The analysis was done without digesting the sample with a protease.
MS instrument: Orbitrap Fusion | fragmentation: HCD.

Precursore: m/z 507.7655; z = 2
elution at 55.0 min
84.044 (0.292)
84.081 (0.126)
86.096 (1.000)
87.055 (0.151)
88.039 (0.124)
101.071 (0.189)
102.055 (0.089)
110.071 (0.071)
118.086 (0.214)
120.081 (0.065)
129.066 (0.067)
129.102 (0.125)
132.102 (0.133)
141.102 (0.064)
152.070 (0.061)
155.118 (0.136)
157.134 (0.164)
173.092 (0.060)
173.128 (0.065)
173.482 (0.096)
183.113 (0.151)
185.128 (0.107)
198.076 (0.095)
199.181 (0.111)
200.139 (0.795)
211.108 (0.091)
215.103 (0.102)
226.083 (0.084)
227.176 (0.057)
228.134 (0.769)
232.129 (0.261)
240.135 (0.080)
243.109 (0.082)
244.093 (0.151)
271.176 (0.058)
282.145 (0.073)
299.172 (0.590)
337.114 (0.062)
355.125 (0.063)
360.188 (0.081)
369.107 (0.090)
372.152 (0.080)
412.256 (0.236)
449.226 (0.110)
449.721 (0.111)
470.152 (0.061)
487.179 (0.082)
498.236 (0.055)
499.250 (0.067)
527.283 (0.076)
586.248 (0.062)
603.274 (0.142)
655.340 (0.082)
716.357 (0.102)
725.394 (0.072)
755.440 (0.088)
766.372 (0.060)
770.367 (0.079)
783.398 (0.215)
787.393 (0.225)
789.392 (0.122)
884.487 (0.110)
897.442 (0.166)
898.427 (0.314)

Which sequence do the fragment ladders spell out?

Precursor neutral mass is 1013.516 Da (m/z 507.7655, charge state 2+).

y ladder, starting at 19.018 for water plus a proton, read from the C-terminus:
y1 118.086: +99.068 = V
y2 232.129: +114.043 = N
y3 360.188: +128.059 = Q
y5 603.274: +243.086 = a gap (could be D + Q, or E + N, or G + W, in either order)
y6 716.357: +113.083 = L/I
y7 787.393: +71.036 = A
Whole peptide (MH+) minus the last y ion: 227.13 = a gap (could be A + R, or L/I + N, or Q + V, in either order)

b ladder from the N-terminus, baseline proton = 1.007:
b2 228.134: +227.127 = a gap (could be A + R, or L/I + N, or Q + V, in either order)
b3 299.172: +71.038 = A
b4 412.256: +113.084 = L/I
b5 527.283: +115.027 = D
b6 655.340: +128.057 = Q
b7 783.398: +128.058 = Q
b8 897.442: +114.044 = N
Mass difference, last b ion to MH+ minus H2O: 99.07 = V

Reading, N- to C-terminus: [gap 227.127]ALDQQNV (unresolved stretches are given as masses). L is written for L/I.

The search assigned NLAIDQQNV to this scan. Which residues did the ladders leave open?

Gap 227.127 -> NL (227.127)
Whole peptide: calculated 1013.514 Da, measured 1013.516.

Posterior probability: 99%
Labelled peaks: {"118.086": "y1", "232.129": "y2", "360.188": "y3", "603.274": "y5", "716.357": "y6", "787.393": "y7", "228.134": "b2", "299.172": "b3", "412.256": "b4", "527.283": "b5", "655.340": "b6", "783.398": "b7", "897.442": "b8", "215.103": "y2-NH3", "586.248": "y5-NH3", "770.367": "y7-NH3", "211.108": "b2-NH3", "282.145": "b3-NH3", "766.372": "b7-NH3", "87.055": "a1", "200.139": "a2", "271.176": "a3", "499.250": "parent-NH3++", "157.134": "internal LA-CO", "185.128": "internal LA", "243.109": "internal QN", "244.093": "internal DQ", "372.152": "internal DQQ", "84.044": "immonium Q-NH3", "86.096": "immonium L/I", "88.039": "immonium D", "101.071": "immonium Q"}